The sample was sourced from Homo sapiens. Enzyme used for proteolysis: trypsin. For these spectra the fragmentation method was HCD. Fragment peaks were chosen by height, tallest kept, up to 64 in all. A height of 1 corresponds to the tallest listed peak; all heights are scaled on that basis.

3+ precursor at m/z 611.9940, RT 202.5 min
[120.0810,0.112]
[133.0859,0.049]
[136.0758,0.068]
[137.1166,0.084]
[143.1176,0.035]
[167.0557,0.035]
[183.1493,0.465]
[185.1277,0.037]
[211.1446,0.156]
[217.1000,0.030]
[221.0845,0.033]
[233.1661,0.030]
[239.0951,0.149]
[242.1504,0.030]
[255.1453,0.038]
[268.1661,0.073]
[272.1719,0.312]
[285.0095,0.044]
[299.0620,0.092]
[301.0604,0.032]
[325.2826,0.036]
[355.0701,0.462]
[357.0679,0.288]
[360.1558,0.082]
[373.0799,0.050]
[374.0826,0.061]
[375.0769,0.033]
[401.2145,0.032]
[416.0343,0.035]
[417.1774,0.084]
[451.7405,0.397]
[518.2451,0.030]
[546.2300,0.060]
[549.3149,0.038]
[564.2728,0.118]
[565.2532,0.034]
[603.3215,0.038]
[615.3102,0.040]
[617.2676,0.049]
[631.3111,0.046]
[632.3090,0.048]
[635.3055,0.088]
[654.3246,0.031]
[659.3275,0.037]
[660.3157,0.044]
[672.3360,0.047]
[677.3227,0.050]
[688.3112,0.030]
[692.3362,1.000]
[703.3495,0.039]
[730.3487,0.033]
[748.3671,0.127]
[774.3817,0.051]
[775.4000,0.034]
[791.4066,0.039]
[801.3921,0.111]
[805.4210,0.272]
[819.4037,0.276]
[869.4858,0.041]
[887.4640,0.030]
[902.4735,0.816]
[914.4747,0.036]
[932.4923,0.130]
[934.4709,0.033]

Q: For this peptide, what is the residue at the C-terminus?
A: It is arginine (R).

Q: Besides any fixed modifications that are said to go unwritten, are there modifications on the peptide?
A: Negative.

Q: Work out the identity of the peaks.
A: 272.17 = y2 +PR; 401.21 = y3 +E; 564.27 = y4 +Y; 692.34 = y6 +GA; 805.42 = y7 +I; 902.47 = y8 +P; 451.74 = y8++; 748.37 = b7; 819.40 = b8 +A; 932.49 = b9 +I; 255.15 = y2-NH3; 546.23 = b5-H2O; 801.39 = b8-H2O; 914.47 = b9-H2O; 791.41 = a8; 183.15 = internal IP-CO; 185.13 = internal LA; 211.14 = internal IP; 242.15 = internal IGA; 268.17 = internal PIG; 360.16 = internal PFD; 417.18 = internal GPFD; 615.31 = internal PFDLAA; 631.31 = internal PIGAYE; 120.08 = imm(F); 136.08 = imm(Y)

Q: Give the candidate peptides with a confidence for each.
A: FGPFDLAAIPIGAYEPR, 99%